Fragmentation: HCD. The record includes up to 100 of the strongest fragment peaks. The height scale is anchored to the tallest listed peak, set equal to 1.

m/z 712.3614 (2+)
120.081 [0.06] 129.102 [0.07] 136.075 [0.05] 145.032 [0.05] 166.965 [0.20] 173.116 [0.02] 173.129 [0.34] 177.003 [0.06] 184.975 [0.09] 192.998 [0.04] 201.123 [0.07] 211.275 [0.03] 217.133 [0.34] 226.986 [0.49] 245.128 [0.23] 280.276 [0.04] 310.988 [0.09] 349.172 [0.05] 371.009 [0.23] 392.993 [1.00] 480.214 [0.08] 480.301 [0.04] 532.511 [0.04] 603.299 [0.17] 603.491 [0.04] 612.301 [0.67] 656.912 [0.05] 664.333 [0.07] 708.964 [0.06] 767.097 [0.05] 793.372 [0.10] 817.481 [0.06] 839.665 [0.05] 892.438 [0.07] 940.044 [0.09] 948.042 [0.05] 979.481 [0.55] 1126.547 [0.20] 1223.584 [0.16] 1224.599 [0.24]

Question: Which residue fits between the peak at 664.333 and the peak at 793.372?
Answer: Observed difference: 129.039. Matching residue: glutamate (E). Residue mass: 129.043.

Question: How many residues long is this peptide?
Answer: The peptide has 13 residues.

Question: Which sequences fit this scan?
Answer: SLPFSVEALMSDK, 0.99

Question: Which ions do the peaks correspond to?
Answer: y(3) (349.172), y(4) (480.214), y(6) (664.333), y(7) (793.372), y(8) (892.438), y(9) (979.481), y(10) (1126.547), y(11) (1223.584), y(11)(2+) (612.301), b(2) (201.123), y(1)-18 (129.102), y(11)-18(2+) (603.299), a(2) (173.129), internal-PF-28 (217.133), internal-PF (245.128), immonium F (120.081)

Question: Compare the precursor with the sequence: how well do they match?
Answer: m/z calculated: 712.3605. Resulting error: +1.2 ppm.

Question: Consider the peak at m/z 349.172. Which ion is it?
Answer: m/z 349.172: y(3), the last 3 residues (SDK), charge 1+.

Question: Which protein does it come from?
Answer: Homeobox protein MSX-2 (MSX2, P35548), residues 44 to 56.

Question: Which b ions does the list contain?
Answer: b2.